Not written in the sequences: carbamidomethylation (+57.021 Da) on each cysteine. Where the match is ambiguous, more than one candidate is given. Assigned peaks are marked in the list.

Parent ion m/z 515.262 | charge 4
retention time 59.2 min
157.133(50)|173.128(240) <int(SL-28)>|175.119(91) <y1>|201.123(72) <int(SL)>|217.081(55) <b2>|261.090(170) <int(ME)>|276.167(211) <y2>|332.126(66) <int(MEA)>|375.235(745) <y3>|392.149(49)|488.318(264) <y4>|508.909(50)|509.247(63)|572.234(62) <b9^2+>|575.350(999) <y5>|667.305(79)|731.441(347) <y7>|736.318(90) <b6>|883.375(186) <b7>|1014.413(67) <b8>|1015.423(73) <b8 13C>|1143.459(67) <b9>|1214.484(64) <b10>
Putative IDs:
1. SEKFDEFMEALGVSLVTR: secure, 99%
Modified residues: none
Monoisotopic mass: 2057.0139 Da
Matched intensity: 93%
Backbone bonds with an ion: 12 of 17
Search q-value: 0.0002

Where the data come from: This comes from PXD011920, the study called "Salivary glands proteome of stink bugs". The sample: material: salivary glands (mature females); extract: soluble protein, trypsin digest. For digestion, trypsin was used. The peptides were measured on Q Exactive Plus.